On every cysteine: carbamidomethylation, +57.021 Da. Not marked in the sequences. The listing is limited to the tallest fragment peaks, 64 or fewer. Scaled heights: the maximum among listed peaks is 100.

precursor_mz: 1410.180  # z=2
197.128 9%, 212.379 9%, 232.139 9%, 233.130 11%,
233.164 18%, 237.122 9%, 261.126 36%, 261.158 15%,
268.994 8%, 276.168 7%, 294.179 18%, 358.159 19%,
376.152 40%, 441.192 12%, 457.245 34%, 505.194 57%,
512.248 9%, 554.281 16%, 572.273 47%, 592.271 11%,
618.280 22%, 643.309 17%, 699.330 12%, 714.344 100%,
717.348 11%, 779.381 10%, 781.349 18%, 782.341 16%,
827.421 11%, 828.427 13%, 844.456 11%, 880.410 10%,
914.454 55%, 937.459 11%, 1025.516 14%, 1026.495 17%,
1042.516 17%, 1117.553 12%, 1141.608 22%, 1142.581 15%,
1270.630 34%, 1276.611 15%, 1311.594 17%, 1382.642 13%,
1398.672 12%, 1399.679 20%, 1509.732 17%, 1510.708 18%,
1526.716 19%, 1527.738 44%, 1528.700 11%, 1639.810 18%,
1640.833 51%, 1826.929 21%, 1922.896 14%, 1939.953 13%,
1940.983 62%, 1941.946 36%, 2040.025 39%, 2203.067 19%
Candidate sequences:
* M(ox)LDELYVNWLQQEVQSIAAN(deam)YFK, high
Mods: oxidation on M1 and deamidation on N20
Cleavages seen: 17 of 22
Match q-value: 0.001
Assignments: {"b2-CH4SO+": 197.128, "a2+": 233.130, "b2+": 261.126, "y2-H2O+": 276.168, "y2+": 294.179, "int. LDE": 358.159, "b3+": 376.152, "y3+": 457.245, "b4+": 505.194, "b5-CH4SO+": 554.281, "y4+": 572.273, "b5+": 618.280, "y5+": 643.309, "y6+": 714.344, "b6-CH4SO+": 717.348, "b6+": 781.349, "y7+": 827.421, "b7+": 880.410, "y8+": 914.454, "y9+": 1042.516, "y11+": 1270.630, "b10-NH3+": 1276.611, "y12+": 1398.672, "y12+ isotope": 1399.679, "y13-NH3+": 1509.732, "y14+": 1639.810, "y16-NH3+": 1922.896, "y16+": 1939.953}

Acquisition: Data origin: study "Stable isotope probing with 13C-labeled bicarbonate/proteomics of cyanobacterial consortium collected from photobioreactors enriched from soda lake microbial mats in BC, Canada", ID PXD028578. Organism of origin: Phormidium sp. OSCR. Sample conditions: material: cell pellet; treatment: 13C-bicarbonate (2% 13C); setting: stirred photobioreactor, 16:8 h light:dark. The protein sample was treated with trypsin for digestion. Acquisition: HCD on Q Exactive.